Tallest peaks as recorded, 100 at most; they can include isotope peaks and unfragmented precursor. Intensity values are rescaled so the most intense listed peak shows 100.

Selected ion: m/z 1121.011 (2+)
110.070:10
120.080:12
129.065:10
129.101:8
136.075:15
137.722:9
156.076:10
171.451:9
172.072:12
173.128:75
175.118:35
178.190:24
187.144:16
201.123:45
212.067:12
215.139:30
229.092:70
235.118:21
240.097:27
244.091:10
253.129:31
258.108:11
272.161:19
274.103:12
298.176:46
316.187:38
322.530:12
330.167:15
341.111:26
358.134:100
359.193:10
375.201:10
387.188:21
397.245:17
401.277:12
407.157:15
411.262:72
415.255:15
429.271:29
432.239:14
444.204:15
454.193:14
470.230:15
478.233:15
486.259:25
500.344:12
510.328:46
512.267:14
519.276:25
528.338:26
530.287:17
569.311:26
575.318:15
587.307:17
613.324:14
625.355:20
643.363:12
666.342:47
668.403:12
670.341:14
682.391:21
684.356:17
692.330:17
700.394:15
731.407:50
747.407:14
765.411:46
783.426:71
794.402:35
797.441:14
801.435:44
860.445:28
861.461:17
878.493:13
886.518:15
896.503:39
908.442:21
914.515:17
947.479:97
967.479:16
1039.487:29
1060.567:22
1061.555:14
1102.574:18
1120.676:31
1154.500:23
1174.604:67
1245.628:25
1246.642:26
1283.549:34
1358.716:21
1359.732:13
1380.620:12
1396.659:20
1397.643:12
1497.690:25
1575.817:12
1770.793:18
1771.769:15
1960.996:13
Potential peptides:
#1 NNEISWTIEDMNGAFSGLDK, probability 0.99
Modified residues: none
Share of listed intensity explained: 22%
Cleavages seen: 12 of 19
Precursor neutral mass: 2240.007 Da
Residues the ladder does not order: S5-W6, T7-I8, G13-A14, G17-K20
Peak assignments: 358.134 -> b3 | 229.092 -> b2 | 666.342 -> y6 | 794.402 -> y8 | 1283.549 -> y12 | 1039.487 -> y10 | 341.111 -> b3-NH3 | 1497.690 -> y14 | 519.276 -> y5 | 1154.500 -> y11 | 908.442 -> y9 | 1770.793 -> y16 | 330.167 -> internal EIS | 444.204 -> internal NEIS | 432.239 -> y4 | 454.193 -> b4-NH3 | 212.067 -> b2-NH3 | 120.080 -> imm F | 129.101 -> y1-H2O

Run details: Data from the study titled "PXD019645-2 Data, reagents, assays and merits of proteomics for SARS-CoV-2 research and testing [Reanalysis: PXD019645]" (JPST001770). The sample was digested using trypsin. Spectra from Orbitrap Fusion Lumos.